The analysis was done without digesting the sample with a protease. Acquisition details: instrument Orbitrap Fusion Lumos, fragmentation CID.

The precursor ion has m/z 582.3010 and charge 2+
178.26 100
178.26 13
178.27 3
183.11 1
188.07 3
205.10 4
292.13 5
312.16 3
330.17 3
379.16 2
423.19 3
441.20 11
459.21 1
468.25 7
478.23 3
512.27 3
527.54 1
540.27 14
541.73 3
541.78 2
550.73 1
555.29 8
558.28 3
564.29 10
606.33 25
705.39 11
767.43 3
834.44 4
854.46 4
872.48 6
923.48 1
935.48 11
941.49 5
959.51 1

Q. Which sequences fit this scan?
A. EVTEVKVSSW
Confidence in the match: very strong

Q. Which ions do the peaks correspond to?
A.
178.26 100 n/a
178.26 13 n/a
178.27 3 n/a
183.11 1 n/a
188.07 3 n/a
205.10 4 y1
292.13 5 y2
312.16 3 b3-H2O
330.17 3 b3
379.16 2 y3
423.19 3 n/a
441.20 11 b4-H2O
459.21 1 b4
468.25 7 y8 2+
478.23 3 y4
512.27 3 n/a
527.54 1 n/a
540.27 14 b5-H2O
541.73 3 n/a
541.78 2 n/a
550.73 1 n/a
555.29 8 n/a
558.28 3 b5
564.29 10 n/a
606.33 25 y5
705.39 11 y6
767.43 3 b7-H2O
834.44 4 y7
854.46 4 b8-H2O
872.48 6 b8
923.48 1 n/a
935.48 11 y8
941.49 5 b9-H2O
959.51 1 b9

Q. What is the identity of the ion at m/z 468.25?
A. The signal at m/z 468.25 corresponds to y8 2+, namely the last 8 residues (TEVKVSSW), charge 2+.

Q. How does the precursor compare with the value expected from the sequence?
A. Expected m/z 582.3008; deviation +0.4 ppm.

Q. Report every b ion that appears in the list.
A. b3, b4, b5, b8 and b9.